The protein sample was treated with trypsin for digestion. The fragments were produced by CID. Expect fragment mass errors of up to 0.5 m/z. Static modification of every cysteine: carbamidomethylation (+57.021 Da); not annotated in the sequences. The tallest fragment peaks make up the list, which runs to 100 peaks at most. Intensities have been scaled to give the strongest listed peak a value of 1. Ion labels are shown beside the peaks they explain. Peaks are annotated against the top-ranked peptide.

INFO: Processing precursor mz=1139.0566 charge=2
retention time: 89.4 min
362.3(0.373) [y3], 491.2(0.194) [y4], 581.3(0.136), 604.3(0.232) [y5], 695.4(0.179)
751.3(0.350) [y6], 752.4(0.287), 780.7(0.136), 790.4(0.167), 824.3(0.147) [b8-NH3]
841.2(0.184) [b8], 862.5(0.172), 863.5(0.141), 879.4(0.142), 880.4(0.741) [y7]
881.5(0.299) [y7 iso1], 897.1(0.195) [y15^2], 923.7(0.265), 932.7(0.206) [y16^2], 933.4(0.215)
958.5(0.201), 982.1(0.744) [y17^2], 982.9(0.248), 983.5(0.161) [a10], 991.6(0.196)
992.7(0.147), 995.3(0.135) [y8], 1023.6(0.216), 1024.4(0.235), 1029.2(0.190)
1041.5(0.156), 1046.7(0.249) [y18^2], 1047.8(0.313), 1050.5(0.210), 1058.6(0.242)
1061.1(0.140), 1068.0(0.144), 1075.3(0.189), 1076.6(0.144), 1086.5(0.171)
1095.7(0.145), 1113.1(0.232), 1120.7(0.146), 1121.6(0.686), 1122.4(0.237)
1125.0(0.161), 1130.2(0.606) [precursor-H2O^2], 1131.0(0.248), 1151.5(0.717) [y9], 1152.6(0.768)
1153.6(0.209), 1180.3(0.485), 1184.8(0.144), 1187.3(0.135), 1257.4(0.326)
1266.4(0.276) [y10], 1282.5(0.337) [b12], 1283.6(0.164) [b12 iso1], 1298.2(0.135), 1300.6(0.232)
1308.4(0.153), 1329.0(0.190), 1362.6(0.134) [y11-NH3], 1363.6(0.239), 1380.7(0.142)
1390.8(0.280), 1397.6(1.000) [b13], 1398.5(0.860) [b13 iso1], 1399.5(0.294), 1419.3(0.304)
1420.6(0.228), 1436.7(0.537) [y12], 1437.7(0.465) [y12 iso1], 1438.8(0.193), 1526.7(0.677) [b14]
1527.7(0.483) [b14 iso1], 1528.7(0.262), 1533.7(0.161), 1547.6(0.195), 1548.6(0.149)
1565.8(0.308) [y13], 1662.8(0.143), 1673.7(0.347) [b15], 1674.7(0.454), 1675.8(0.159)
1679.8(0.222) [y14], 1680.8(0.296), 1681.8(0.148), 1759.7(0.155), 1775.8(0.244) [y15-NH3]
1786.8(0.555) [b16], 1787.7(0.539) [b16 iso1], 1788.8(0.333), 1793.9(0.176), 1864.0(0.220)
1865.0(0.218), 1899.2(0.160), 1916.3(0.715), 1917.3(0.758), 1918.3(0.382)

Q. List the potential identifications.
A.
1) ANEVALNEGLDRDEFLESQK 0.99